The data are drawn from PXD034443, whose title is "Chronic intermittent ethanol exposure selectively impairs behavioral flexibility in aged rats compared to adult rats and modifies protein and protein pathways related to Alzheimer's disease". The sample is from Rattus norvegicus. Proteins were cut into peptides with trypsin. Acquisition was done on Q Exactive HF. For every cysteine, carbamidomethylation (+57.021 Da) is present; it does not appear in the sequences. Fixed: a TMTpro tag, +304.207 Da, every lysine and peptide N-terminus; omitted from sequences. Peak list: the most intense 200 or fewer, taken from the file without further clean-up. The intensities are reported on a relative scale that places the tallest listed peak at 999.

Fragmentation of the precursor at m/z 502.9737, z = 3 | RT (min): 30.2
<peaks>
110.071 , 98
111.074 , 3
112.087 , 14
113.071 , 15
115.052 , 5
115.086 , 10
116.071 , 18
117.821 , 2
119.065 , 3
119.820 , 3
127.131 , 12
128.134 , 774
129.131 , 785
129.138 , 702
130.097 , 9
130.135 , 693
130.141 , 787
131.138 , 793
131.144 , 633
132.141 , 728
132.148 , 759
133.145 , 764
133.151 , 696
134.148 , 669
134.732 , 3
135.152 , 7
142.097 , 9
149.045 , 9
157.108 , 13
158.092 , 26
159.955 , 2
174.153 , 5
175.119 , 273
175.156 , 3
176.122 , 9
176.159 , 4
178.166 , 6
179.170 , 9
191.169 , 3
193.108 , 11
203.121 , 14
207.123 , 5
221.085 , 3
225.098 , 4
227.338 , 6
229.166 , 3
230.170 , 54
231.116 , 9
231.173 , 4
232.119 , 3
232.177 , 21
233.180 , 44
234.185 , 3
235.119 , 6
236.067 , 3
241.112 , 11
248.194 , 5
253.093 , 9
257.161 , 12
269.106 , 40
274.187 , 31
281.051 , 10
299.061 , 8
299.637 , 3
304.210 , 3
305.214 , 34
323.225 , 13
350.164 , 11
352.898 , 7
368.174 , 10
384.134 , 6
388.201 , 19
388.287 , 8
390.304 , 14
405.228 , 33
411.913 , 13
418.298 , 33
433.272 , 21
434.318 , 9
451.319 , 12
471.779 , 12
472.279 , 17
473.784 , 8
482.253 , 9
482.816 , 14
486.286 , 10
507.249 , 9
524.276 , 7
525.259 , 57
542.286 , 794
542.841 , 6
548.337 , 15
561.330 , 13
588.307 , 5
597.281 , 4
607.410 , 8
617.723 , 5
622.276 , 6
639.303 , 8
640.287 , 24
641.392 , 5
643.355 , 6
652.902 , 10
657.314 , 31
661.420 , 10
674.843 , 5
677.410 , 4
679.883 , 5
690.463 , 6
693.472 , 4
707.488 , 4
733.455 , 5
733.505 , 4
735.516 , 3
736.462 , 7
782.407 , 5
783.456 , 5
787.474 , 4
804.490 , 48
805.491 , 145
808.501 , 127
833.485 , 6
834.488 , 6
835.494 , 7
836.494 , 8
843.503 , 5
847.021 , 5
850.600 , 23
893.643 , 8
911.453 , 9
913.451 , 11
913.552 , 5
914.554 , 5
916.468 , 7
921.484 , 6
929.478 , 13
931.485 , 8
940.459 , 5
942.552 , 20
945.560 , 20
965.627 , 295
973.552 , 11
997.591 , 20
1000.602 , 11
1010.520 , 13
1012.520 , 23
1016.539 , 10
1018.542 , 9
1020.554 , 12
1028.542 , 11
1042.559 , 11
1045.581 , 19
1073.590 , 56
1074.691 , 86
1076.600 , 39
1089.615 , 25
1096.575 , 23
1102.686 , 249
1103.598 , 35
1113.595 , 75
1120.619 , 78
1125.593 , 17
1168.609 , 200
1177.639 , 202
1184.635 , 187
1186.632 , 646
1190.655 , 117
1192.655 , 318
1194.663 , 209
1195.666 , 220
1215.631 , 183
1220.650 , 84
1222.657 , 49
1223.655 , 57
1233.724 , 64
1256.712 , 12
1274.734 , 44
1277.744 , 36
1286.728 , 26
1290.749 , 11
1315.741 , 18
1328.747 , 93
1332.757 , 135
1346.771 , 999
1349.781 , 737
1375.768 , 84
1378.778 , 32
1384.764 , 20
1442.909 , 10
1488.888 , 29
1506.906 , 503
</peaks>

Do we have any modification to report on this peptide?
No.

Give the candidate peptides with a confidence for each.
1. LKDHMVR | 99%

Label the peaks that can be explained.
542.286,y4
131.138,reporter ion
130.141,reporter ion
129.131,reporter ion
128.134,reporter ion
133.145,reporter ion
132.148,reporter ion
132.141,reporter ion
129.138,reporter ion
133.151,reporter ion
130.135,reporter ion
134.148,reporter ion
131.144,reporter ion
1506.906,prec
965.627,b3
175.119,y1
1102.686,b4
110.071,Imm-H
1074.691,a4
1233.724,b5
525.259,y4-NH3
305.214,intact tag
405.228,y3
418.298,b1
657.314,y5
274.187,y2
158.092,y1-NH3
1089.615,y6
640.287,y5-NH3
850.600,b2
388.201,y3-NH3
112.087,Imm-R-NH3
390.304,a1
157.108,y1-H2O
127.131,reporter ion
257.161,y2-NH3
368.174,int HMV
176.122,y1 isotope
639.303,y5-H2O
524.276,y4-H2O
135.152,reporter ion
542.841,b4-H2O++
384.134,int DHM
111.074,Imm-H isotope

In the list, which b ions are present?
b1, b2, b3, b4 and b5.

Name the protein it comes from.
Protein unc-13 homolog A (Unc13a, Q62768), residues 1455 to 1461 (other genes whose proteins hold it: 1).